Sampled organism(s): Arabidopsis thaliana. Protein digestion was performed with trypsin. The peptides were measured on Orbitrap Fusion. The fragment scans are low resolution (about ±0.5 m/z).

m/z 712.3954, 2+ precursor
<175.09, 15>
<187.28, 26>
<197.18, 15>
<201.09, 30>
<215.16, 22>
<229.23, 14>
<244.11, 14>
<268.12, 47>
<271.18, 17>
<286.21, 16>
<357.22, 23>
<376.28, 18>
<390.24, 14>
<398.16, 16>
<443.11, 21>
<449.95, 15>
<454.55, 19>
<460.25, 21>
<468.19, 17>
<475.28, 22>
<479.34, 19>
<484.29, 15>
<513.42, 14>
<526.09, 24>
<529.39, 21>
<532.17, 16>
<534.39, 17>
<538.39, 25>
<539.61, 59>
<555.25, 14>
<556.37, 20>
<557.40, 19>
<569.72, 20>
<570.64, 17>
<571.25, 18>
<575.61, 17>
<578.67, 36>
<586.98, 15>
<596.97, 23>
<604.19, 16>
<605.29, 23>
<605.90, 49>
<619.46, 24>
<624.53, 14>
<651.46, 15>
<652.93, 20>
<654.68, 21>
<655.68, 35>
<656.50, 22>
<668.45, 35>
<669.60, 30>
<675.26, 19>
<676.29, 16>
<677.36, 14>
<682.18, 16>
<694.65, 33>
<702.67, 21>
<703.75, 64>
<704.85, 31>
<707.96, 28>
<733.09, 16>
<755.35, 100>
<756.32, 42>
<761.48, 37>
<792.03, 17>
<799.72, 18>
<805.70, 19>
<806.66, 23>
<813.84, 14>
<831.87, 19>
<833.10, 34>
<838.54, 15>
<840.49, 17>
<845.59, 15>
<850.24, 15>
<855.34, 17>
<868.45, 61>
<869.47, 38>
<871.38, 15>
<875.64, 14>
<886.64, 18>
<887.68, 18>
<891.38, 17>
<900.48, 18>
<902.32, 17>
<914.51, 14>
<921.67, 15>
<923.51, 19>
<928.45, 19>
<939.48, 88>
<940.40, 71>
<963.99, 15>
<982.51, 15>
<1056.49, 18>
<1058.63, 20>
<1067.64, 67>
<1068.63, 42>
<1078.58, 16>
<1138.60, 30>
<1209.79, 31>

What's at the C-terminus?
Arginine, i.e. R.

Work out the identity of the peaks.
- 175.09: y1 +R
- 460.25: y3 +WV
- 668.45: y5 +HA
- 755.35: y6 +S
- 868.45: y7 +L
- 939.48: y8 +A
- 1067.64: y9 +Q
- 534.39: y9++
- 1138.60: y10 +A
- 1209.79: y11 +A
- 215.16: b2 +LT
- 286.21: b3 +A
- 357.22: b4 +A
- 556.37: b6 +QA
- 197.18: b2-H2O
- 268.12: b3-H2O
- 468.19: b5-NH3
- 187.28: a2
- 651.46: b7-H2O or y5-NH3
- 703.75: prec-H2O++
- 869.47: y7 M+1
- 1068.63: y9 M+1

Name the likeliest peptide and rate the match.
LTAAQALSHAWVR
Certainty: 0.99

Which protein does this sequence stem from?
Calcium-dependent protein kinase 28 (CPK28, Q9FKW4), residues 311 to 323 (other genes whose proteins hold it: 2).

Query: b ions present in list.
b2, b3, b4 and b6.

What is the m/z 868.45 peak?
m/z 868.45 is identified as y7, representing the last 7 residues (LSHAWVR), charge 1+.